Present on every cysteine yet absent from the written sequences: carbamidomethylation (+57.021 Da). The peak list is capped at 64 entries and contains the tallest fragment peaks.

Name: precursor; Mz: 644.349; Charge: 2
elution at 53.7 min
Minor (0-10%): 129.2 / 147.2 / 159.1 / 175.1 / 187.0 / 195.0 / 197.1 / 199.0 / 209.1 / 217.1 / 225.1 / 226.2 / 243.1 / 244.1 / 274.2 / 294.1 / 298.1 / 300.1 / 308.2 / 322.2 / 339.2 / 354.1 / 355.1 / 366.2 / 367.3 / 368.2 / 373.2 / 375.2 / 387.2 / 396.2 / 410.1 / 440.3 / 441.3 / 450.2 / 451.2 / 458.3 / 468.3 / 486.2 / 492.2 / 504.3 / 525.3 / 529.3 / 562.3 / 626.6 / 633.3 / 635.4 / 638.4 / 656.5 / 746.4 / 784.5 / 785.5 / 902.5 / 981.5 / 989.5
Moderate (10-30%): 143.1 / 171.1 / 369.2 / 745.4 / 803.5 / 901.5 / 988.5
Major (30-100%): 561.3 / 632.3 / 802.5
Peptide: GLESVGLAGETVR
Match probability: 99%
Not ruled out: nothing close
PTMs: none; Bonds covered: 11 of 12; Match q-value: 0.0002; Source protein: Glucose-6-phosphate 1-dehydrogenase (zwf, A0ABU5LP35); Location: 128-140; Precursor neutral mass: 1286.683 Da
Fragment ions: 143.1 -> a2 | 171.1 -> b2 | 175.1 -> y1 | 274.2 -> y2 | 300.1 -> b3 | 369.2 -> b4-H2O | 373.2 -> y7++ | 375.2 -> y3 | 387.2 -> b4 | 458.3 -> a5 | 468.3 -> b5-H2O | 504.3 -> y4 | 525.3 -> b6-H2O | 561.3 -> y5 | 562.3 -> y5 iso1 | 632.3 -> y6 | 633.3 -> y6 iso1 | 638.4 -> b7-H2O | 656.5 -> b7 | 745.4 -> y7 | 746.4 -> y7 iso1 | 802.5 -> y8 | 803.5 -> y8 iso1 | 901.5 -> y9 | 902.5 -> y9 iso1 | 988.5 -> y10 | 989.5 -> y10 iso1

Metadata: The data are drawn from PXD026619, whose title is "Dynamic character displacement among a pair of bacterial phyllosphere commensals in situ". The study covers Rhizobium sp. Leaf68 and Sphingomonas sp. Leaf257. Two leaf commensal bacteria, Sphingomonas Leaf257 and Rhizobium Leaf68, were recovered from Arabidopsis phyllosphere after mono- or co-colonization and their proteomes compared. Growth on agar served as a reference to in planta conditions. The aim was to test whether co-occurrence shifts proteome allocation. Digestion enzyme: trypsin. MS/MS on Orbitrap Fusion, fragmentation by HCD. Fragments were measured at unit resolution, so match them within 0.5 m/z.